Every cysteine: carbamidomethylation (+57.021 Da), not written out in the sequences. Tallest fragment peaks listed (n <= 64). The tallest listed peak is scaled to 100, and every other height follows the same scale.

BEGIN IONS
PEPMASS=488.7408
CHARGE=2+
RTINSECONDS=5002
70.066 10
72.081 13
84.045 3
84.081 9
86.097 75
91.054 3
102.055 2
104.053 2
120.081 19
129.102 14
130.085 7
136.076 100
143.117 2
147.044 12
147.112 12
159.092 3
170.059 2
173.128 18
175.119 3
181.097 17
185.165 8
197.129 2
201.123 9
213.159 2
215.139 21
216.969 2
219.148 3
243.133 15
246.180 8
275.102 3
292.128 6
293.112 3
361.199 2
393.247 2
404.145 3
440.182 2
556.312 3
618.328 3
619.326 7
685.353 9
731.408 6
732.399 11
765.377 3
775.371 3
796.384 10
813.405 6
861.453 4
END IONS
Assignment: YQEYFVK, near certain, 99%
PTMs: none | Elemental formula: C48H65N9O13 | Calculated monoisotopic mass: 975.4702 Da | Mass error: -3.2 ppm | Matched intensity: 49% | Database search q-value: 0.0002 | From protein: Nitrate/nitrite transporter (NRT1, B8BXN3) | Order not fixed by the main ion series: none
Interpreted peaks: 72.08 (V immonium), 84.05 (E-H2O immonium), 84.08 (K-NH3 immonium), 102.06 (E immonium), 120.08 (F immonium), 129.10 (y1-H2O), 130.09 (y1-NH3), 136.08 (Y immonium), 147.11 (y1), 246.18 (y2), 275.10 (b2-NH3), 292.13 (b2), 293.11 (int(EY)), 393.25 (y3), 404.15 (b3-NH3), 440.18 (int(EYF)), 556.31 (y4), 685.35 (y5), 796.38 (y6-NH3), 813.41 (y6)

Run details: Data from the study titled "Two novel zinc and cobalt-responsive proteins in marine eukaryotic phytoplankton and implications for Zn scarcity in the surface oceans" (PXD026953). Sample details: organism: Thalassiosira pseudonana; strain: CCMP1335; material: whole cells; treatment: zinc added (no cobalt); time: log phase; medium: EDTA-buffered trace metal seawater medium. Digestion was done with trypsin. The instrument used was Q Exactive.